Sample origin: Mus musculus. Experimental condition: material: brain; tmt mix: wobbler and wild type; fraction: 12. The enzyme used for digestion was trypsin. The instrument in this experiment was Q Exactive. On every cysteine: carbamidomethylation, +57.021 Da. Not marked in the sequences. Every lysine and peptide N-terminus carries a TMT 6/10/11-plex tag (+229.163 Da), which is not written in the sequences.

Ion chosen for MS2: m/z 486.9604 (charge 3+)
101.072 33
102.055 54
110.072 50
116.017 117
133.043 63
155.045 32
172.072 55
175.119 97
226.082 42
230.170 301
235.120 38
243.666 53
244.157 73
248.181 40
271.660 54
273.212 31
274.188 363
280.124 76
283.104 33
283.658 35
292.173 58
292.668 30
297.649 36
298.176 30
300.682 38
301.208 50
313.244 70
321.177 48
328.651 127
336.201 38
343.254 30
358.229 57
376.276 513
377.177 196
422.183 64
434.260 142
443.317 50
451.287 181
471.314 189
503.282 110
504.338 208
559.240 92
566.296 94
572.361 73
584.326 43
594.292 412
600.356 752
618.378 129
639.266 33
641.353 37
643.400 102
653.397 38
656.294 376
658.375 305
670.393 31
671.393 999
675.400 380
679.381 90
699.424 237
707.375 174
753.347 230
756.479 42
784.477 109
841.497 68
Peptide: AGLEAIGNQK
Estimated confidence: very strong
Mods: only the fixed ones; Molecular formula: C58[13C]8H113N15[15N]2O19; Calculated monoisotopic mass: 1457.8608 Da; Explained intensity: 52%; Bond coverage: 9 of 9; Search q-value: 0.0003; Protein: SPARC-like protein 1 (Sparcl1, P70663); Position in protein: 299-308; Organism: Mus musculus; Measured neutral mass: 1457.859 Da
Interpreted peaks: 671.393 (b5), 600.356 (b4), 376.276 (y1), 675.400 (y4), 658.375 (y4-17), 230.170 (whole tag), 504.338 (y2), 471.314 (b3), 618.378 (y3), 784.477 (b6), 643.400 (a5), 244.157 (y2-17^2), 572.361 (a4), 841.497 (b7), 358.229 (b2), 172.072 (internal GN), 102.055 (immonium E), 301.208 (b1), 443.317 (a3), 756.479 (a6), 101.072 (immonium Q), 273.212 (a1)
Likely co-fragmented peptide: GFCLPPHCSR/3 at m/z 487.24, with 175.119 (y1), 422.183 (y3), 434.260 (b2), 559.240 (y4), 594.292 (b3), 656.294 (y5), 707.375 (b4), 753.347 (y6)